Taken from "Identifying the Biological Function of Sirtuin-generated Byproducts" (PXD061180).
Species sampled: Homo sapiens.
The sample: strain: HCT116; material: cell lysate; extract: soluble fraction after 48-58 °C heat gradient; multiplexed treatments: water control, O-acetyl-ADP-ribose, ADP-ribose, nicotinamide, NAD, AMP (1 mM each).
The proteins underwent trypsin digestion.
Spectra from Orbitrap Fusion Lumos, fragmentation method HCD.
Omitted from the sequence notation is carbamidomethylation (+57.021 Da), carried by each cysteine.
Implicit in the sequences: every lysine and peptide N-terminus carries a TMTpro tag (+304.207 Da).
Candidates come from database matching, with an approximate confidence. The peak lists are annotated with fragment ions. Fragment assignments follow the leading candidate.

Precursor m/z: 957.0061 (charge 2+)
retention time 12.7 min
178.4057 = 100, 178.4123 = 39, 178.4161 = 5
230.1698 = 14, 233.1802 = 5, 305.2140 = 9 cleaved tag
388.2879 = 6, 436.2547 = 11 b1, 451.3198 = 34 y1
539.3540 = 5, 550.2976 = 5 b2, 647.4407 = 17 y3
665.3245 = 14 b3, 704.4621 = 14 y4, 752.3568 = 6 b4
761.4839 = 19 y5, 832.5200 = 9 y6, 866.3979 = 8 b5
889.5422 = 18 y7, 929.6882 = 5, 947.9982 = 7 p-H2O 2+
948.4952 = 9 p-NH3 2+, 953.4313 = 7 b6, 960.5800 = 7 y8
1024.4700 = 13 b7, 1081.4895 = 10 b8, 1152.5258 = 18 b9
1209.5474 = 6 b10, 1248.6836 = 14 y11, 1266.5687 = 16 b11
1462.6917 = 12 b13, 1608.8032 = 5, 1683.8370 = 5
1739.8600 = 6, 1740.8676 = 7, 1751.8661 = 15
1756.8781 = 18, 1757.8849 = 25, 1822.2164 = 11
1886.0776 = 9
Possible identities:
- MNDSNSAGAGGPVK - firm, 99%
Precursor mass error: +0.4 ppm | Bond coverage: 12 of 13 | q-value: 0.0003 | Protein: Ras-related protein Rab-8B (RAB8B, Q92930) | Position in protein: 177-190 | Organism: Homo sapiens | Order taken from the database: P12-V13